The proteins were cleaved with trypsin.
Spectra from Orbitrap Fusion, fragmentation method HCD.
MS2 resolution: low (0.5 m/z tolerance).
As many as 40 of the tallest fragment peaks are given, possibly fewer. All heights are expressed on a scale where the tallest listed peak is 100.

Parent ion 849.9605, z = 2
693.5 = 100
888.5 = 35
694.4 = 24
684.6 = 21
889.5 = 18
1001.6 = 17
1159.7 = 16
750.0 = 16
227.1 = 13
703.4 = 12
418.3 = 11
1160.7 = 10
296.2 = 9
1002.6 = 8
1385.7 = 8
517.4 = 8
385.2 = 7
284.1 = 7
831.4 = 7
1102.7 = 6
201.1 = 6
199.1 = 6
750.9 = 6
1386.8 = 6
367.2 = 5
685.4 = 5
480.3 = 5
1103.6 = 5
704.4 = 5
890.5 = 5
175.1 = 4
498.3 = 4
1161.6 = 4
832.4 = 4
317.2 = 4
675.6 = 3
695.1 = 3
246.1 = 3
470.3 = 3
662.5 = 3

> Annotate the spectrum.
175.1 = y1, 201.1 = b2, 246.1 = y2, 296.2 = b3-H2O, 317.2 = y3, 418.3 = y4, 517.4 = y5, 684.6 = y13-H2O 2+, 693.5 = y13 2+, 703.4 = y6, 704.4 = y6 M+1, 750.0 = y14 2+, 831.4 = y7, 832.4 = y7 M+1, 888.5 = y8, 889.5 = y8 M+1, 1001.6 = y9, 1002.6 = y9 M+1, 1102.7 = y10, 1103.6 = y10 M+1, 1159.7 = y11, 1160.7 = y11 M+1, 1385.7 = y13, 1386.8 = y13 M+1

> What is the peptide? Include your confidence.
LSLPEGTLGQWVTAAR
Reliability: firm, 99%

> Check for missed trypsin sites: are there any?
No missed cleavages.

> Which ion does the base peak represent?
mz=693.5; ion=y13 2+; description=the last 13 residues (PEGTLGQWVTAAR), charge 2+

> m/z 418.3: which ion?
Ion y4 is the peak at m/z 418.3: the last 4 residues (TAAR), charge 1+.

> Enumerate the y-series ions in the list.
y1, y2, y3, y4, y5, y6, y7, y8, y9, y10, y11, y13 and y14.